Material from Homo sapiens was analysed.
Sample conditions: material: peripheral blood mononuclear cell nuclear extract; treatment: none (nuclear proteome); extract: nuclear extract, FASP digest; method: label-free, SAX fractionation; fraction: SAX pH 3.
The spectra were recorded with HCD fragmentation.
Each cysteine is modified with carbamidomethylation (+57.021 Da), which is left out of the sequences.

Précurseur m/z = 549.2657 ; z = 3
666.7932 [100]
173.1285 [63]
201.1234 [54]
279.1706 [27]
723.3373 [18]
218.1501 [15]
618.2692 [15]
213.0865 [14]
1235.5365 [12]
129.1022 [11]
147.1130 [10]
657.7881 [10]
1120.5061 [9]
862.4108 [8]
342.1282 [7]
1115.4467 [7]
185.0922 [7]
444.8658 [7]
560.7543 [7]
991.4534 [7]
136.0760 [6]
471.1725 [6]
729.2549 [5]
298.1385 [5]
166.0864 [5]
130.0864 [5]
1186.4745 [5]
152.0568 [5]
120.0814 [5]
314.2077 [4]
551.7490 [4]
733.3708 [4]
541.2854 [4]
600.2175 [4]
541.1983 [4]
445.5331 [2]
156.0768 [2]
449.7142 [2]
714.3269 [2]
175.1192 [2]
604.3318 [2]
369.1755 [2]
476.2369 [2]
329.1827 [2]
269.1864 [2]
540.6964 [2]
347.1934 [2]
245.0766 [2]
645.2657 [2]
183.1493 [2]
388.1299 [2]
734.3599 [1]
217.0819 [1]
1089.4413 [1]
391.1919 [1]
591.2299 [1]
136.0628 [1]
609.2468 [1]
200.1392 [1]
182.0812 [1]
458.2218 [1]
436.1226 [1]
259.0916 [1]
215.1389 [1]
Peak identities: 147.1130 = y1 +K; 218.1501 = y2 +A; 347.1934 = y3 +E; 476.2369 = y4 +E; 604.3318 = y5 +K; 733.3708 = y6 +E; 862.4108 = y7 +E; 991.4534 = y8 +E; 1120.5061 = y9 +E; 560.7543 = y9(2+); 1235.5365 = y10 +D; 618.2692 = y10(2+); 666.7932 = y11(2+) +P; 444.8658 = y11(3+); 723.3373 = y12(2+) +I; 201.1234 = b2 +SL; 314.2077 = b3 +I; 129.1022 = y1-H2O; 130.0864 = y1-NH3; 200.1392 = y2-H2O; 329.1827 = y3-H2O; 458.2218 = y4-H2O; 551.7490 = y9-H2O(2+); 657.7881 = y11-H2O(2+); 714.3269 = y12-H2O(2+); 173.1285 = a2; 185.0922 = int. PD-CO; 213.0865 = int. PD; 217.0819 = int. DE-CO; 245.0766 = int. DE; 259.0916 = int. EE; 342.1282 = int. PDE; 471.1725 = int. PDEE; 600.2175 = int. PDEEE; 729.2549 = int. PDEEEE
Rank 1: SLIPDEEEEKEEAK
ID confidence: very strong, 99%
PTMs: none | Calculated mass: 1644.7730 Da | Error: +1.4 ppm | Protein: Zinc finger CCHC domain-containing protein 17 (ZCCHC17, Q9NP64) | Protein's organism: Homo sapiens | Residues whose order the peaks leave open: S1-L2